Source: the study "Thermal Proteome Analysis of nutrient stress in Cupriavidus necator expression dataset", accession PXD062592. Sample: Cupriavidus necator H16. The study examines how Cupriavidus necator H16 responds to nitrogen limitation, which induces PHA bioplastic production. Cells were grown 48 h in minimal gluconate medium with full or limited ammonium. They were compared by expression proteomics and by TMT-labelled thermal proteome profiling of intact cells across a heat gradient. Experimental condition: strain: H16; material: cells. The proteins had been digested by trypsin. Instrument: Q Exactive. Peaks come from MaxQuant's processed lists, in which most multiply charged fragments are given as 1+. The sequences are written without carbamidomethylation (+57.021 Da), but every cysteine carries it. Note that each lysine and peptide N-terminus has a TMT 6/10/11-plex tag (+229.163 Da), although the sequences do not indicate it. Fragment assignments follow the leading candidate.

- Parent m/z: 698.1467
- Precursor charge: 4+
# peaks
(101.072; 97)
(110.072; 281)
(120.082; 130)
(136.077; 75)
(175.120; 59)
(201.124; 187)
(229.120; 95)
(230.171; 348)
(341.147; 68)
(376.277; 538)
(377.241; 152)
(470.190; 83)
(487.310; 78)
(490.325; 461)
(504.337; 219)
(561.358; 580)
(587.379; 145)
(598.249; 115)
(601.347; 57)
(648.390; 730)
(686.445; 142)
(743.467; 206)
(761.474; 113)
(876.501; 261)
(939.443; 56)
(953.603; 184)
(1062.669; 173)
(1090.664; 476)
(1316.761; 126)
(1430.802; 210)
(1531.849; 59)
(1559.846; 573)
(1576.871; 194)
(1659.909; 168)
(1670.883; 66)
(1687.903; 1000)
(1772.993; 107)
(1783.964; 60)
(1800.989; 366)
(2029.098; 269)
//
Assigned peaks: 101.07 -> imm. Q | 110.07 -> imm. H | 120.08 -> imm. F | 201.12 -> int. IS | 229.12 -> int. ID | 230.17 -> tag ion | 341.15 -> int. PEN | 376.28 -> y1 | 377.24 -> b1 | 470.19 -> int. PENE | 487.31 -> y2-NH3 | 490.33 -> b2 | 504.34 -> y2 | 561.36 -> y3 | 587.38 -> b3 | 598.25 -> int. PENEQ | 601.35 -> int. PVGPLH | 648.39 -> y4 | 686.45 -> b4 | 743.47 -> b5 | 761.47 -> y5 | 876.50 -> y6 | 953.60 -> b7 | 1062.67 -> a8 | 1090.66 -> b8 | 1316.76 -> b10 | 1430.80 -> b11 | 1531.85 -> a12 | 1559.85 -> b12 | 1659.91 -> a13 | 1670.88 -> b13-NH3 | 1687.90 -> b13 | 1772.99 -> a14 | 1783.96 -> b14-NH3 | 1800.99 -> b14 | 2029.10 -> b16
Candidate peptides: {"FLPVGPLHPENEQLIDISGQK": 0.99}
Mods: only the fixed ones
Theoretical neutral mass: 2788.5529 Da
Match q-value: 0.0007
Neutral mass: 2788.558 Da